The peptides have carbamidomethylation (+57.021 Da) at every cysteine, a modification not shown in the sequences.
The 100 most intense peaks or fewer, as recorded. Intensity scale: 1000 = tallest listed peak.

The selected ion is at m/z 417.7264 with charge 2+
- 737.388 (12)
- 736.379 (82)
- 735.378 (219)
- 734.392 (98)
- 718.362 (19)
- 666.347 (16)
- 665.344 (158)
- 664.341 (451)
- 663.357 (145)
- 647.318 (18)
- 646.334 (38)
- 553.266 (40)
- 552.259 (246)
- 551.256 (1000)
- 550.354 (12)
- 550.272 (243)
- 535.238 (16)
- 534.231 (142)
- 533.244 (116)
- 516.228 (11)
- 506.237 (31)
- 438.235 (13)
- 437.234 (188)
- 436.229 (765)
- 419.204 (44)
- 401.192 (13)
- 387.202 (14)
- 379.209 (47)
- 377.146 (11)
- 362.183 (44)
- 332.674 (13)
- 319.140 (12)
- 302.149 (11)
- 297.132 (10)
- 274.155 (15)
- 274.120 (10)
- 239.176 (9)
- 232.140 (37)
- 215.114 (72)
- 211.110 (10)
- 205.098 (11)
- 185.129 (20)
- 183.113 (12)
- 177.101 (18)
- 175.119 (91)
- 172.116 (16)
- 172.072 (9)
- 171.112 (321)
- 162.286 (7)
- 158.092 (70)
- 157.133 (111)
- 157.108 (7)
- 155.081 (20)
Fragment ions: 175.119 (y1) | 379.209 (y3) | 436.229 (y4) | 551.256 (y5) | 664.341 (y6) | 332.674 (y6++) | 735.378 (y7) | 171.112 (b2) | 157.108 (y1-H2O) | 158.092 (y1-NH3) | 362.183 (y3-NH3) | 533.244 (y5-H2O) | 534.231 (y5-NH3) | 646.334 (y6-H2O) | 647.318 (y6-NH3) | 157.133 (AL-CO internal) | 177.101 (GF-CO internal) | 185.129 (AL internal) | 205.098 (GF internal) | 377.146 (DGGF internal) | 172.116 (b2 13C) | 437.234 (y4 13C) | 438.235 (y4 13C2) | 535.238 (y5-NH3 13C) | 552.259 (y5 13C) | 553.266 (y5 13C2) | 665.344 (y6 13C) | 666.347 (y6 13C2) | 736.379 (y7 13C) | 737.388 (y7 13C2)
ID: VALDGGFR [secure, 98%]
Modified residues: none
Formula: C37H59N11O11
Mass error: -1.6 ppm
Matched intensity: 83%
Neutral mass: 833.438 Da

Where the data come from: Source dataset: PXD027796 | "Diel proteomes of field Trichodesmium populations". Conditions of this sample: organism: Trichodesmium; material: colonies of mixed morphology; setting: open ocean surface, subtropical Atlantic; extract: SDS protein extract, tryptic digest. The digest was prepared with trypsin. Measurements were performed with Q Exactive HF as the instrument.